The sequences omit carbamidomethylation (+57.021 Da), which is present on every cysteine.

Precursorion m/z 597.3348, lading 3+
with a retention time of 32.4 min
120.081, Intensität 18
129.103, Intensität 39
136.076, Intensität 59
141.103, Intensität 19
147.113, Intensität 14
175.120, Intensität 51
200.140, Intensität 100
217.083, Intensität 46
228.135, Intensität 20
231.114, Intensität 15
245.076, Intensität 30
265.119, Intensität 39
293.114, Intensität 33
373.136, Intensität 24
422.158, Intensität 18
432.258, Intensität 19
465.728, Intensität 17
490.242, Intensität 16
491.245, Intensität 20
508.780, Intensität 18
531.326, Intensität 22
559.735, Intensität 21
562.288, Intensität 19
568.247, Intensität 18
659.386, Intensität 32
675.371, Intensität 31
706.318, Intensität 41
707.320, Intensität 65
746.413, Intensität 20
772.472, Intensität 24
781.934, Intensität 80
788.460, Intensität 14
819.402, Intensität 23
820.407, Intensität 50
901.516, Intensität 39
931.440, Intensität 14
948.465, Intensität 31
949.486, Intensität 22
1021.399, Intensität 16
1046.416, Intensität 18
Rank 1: NIAAVIYRDEKEIQK
Estimated confidence: fairly high, 90%
Molecular formula: C79H132N22O25
Monoisotopic mass: 1788.9734 Da
Precursor error: +5.1 ppm
Matched intensity: 32%
Bond coverage: 5 of 14
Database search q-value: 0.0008
Precursor neutral mass: 1788.983 Da
Matched peaks: {"y(1)": 147.113, "y(12)^2+": 746.413, "y(13)^2+": 781.934, "b(2)": 228.135, "b(8)": 901.516, "b(9)^2+": 508.780, "y(1)-H2O": 129.103, "a(2)": 200.140, "imm. Y": 136.076}
Probably co-isolated: YEELQVTVGR [z=2] - y(1) 175.120, b(2) 293.114, b(3) 422.158, y(4) 432.258, y(5) 531.326, y(6) 659.386, y(7) 772.472

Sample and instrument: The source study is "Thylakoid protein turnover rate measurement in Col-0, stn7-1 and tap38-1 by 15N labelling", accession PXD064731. Origin (species): Arabidopsis thaliana. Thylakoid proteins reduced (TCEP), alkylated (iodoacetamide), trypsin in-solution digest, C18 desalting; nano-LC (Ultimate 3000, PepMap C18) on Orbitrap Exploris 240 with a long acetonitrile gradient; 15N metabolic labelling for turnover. Experimental condition: strain: Col-0; genotype: wild type; treatment: 15N metabolic labelling. Proteolytic enzyme: trypsin. The instrument in this experiment was Orbitrap Exploris 240; ions were fragmented by HCD.